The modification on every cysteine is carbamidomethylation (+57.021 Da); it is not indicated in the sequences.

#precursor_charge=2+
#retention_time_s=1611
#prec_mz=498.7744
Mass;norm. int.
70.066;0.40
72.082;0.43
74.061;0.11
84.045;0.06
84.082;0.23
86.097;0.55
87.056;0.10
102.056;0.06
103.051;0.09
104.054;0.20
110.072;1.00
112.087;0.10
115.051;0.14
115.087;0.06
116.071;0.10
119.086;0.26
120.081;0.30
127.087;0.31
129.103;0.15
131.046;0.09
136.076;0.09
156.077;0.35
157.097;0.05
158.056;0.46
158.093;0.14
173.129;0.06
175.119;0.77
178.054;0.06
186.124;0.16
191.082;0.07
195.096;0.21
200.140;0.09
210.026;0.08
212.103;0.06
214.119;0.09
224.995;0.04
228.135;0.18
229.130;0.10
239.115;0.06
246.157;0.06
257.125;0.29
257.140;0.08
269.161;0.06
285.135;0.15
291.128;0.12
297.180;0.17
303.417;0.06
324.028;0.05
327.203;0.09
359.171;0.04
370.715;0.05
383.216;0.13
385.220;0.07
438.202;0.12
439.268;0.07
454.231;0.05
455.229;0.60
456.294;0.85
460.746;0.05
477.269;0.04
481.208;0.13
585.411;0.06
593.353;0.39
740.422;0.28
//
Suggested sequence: (+43.01)-NVFHPIAR, 85% / anything else, 15%
Mods: carbamylation on the N-terminus; Formula: C45H69N15O11; Monoisotopic mass: 995.5301 Da; Precursor error: +4.2 ppm; Protein match: Anthranilate phosphoribosyltransferase (trpD, A0A0S4KSU2); Organism: Candidatus Nitrospira; Precursor neutral mass: 995.534 Da; Order not shown by the fragments: P5-I6
What each peak is:
70.07: imm. P
72.08: imm. V
86.10: imm. L/I
87.06: imm. N
110.07: imm. H
112.09: imm. R-NH3
120.08: imm. F
158.06: b1
158.09: y1-NH3
175.12: y1
229.13: a2
239.12: b2-H2O
246.16: y2
257.13: b2
257.14: internal FH-CO
285.14: internal FH
297.18: y5++
370.72: y6++
439.27: y4-NH3
456.29: y4
593.35: y5
740.42: y6

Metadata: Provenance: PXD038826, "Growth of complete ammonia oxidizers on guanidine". The sample is from Candidatus Nitrospira inopinata. The protein sample was treated with trypsin for digestion. Mass spectrometer Q Exactive HF, fragmentation HCD.